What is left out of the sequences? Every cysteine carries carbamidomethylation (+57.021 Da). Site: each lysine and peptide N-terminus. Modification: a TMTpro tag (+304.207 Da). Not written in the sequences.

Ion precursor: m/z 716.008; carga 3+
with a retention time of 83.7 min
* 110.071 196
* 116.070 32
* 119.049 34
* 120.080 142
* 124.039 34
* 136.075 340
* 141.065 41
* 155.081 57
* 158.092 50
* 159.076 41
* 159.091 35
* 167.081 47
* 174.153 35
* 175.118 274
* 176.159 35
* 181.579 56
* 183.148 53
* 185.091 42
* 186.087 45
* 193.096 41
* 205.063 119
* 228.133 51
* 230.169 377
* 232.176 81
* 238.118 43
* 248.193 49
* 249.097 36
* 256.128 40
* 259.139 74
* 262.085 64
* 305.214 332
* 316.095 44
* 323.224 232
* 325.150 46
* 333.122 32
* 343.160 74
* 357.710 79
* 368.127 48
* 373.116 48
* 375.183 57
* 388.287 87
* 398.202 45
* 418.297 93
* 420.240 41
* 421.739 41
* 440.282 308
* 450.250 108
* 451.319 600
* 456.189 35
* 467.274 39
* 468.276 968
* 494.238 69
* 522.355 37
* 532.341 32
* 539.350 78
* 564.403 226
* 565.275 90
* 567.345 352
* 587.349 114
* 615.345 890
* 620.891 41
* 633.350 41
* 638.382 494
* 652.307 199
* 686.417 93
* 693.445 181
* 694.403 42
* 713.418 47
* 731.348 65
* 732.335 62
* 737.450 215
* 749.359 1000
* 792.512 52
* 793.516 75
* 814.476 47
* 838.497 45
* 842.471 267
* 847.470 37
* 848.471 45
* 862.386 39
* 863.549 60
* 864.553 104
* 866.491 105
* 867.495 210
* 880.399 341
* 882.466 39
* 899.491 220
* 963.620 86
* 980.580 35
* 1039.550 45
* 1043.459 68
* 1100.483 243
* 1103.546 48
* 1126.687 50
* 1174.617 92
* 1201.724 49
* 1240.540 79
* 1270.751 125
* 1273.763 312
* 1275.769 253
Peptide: YFVQGM(+15.99)GYMPSASMTR
Reliability: 0.99
Share of listed intensity explained: 54%; Cleavages seen: 12 of 15; From protein: Protein NDRG1 (Ndrg1, Q62433); Residues: 307-322; Order taken from the database: V3-Q4, S13-T15
Assignments:
120.080 immonium F
136.075 immonium Y
141.065 int(SA-H2O)
158.092 y1-NH3
159.076 int(SA)
167.081 int(PS-H2O)
175.118 y1
185.091 int(PS)
186.087 int(QG)
205.063 int(GM(+15.99))
228.133 int(VQ)
238.118 int(PSA-H2O)
256.128 int(PSA)
259.139 y2-NH3
262.085 int(GM(+15.99)G)
305.214 cleaved tag
333.122 int(QGM(+15.99))
343.160 int(PSAS)
368.127 int(M(+15.99)GY)
375.183 y7 2+
440.282 a1
468.276 b1
494.238 y4
565.275 y5
587.349 a2
615.345 b2
652.307 y6
686.417 a3
731.348 y7-H2O
732.335 y7-NH3
749.359 y7
814.476 a4
842.471 b4
862.386 y8-H2O
880.399 y8
882.466 b5-NH3
899.491 b5
1039.550 b7-CH4SO
1043.459 y9
1100.483 y10
1103.546 b7
1240.540 y12-CH4SO

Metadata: The sample comes from Mus musculus. Sample details: material: chondrocytes; extract: total protein (unenriched); fraction: 12. Digestion: trypsin. The mass spectrometer used for acquisition was Orbitrap Fusion Lumos.